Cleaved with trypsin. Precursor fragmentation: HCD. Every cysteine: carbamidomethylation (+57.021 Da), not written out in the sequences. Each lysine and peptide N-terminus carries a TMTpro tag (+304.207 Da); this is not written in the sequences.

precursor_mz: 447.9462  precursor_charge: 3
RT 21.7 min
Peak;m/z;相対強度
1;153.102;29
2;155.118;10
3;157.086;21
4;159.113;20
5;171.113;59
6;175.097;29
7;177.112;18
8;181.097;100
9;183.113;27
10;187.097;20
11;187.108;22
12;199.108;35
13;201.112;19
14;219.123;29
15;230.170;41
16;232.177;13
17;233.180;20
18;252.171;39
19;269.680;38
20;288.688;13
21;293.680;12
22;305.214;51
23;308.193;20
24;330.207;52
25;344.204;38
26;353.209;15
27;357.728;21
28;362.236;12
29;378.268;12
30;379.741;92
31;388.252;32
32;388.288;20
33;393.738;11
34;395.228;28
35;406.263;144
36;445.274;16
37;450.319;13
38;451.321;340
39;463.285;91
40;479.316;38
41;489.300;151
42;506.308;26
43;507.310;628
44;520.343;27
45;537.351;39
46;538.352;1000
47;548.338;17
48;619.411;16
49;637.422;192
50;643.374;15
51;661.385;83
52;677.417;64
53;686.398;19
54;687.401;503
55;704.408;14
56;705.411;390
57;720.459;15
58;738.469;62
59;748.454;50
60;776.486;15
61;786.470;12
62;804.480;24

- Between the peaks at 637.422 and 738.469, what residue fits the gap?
  A gap of 101.047 fits threonine (T), residue mass 101.048.

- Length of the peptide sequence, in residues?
  7 residues long.

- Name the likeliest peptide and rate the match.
  1) TTPTVSK - 99%

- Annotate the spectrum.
  159.113: int VS-CO, 171.113: int TP-CO, 181.097: int TP-H2O, 187.108: int VS, 199.108: int TP, 269.680: y2++, 305.214: whole tag, 378.268: a1, 406.263: b1, 451.321: y1, 479.316: a2, 489.300: b2-H2O, 507.310: b2, 520.343: y2-H2O, 538.352: y2, 619.411: y3-H2O, 637.422: y3, 677.417: a4, 687.401: b4-H2O, 705.411: b4, 720.459: y4-H2O, 738.469: y4, 776.486: a5, 786.470: b5-H2O, 804.480: b5